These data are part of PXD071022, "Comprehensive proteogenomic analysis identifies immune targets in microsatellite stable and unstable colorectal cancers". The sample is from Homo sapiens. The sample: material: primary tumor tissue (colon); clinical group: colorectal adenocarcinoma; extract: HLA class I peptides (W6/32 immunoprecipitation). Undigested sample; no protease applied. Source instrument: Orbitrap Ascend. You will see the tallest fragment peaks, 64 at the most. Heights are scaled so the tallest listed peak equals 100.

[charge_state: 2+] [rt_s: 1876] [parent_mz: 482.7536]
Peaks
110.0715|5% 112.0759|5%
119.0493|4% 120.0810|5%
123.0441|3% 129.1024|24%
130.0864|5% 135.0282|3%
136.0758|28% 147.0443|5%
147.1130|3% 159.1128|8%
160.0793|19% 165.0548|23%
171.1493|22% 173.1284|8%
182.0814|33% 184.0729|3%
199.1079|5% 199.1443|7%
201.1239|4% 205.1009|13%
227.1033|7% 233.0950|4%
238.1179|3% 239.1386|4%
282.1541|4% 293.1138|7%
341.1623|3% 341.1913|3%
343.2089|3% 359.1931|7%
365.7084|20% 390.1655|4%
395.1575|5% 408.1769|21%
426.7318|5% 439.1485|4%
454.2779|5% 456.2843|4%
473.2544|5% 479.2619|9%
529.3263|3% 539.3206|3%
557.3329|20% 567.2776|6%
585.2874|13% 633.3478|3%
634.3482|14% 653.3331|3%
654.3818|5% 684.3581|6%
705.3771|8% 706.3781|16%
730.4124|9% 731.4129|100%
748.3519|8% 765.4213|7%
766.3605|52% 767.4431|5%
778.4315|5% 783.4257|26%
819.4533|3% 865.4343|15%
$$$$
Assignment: VVKETPEY
Chance of being right: 99%
Mods: none
Molecular formula: C44H69N9O15
Calculated mass: 963.4913 Da
Precursor mass error: +1.4 ppm
Share of listed intensity explained: 39%
Bond coverage: 6 of 7
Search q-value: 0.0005
From protein: E3 ubiquitin-protein ligase BRE1A (RNF20, Q5VTR2)
Position in protein: 374-381
Measured neutral mass: 963.493 Da
Peaks accounted for: {"136.0758": "Imm-Y", "171.1493": "a2", "182.0814": "y1", "199.1443": "b2", "293.1138": "y2-H2O", "359.1931": "int(KET)", "390.1655": "y3-H2O", "408.1769": "y3", "456.2843": "b4", "539.3206": "b5-H2O", "557.3329": "b5", "654.3818": "b6", "748.3519": "y6-H2O", "765.4213": "b7-H2O", "766.3605": "y6", "783.4257": "b7", "865.4343": "y7"}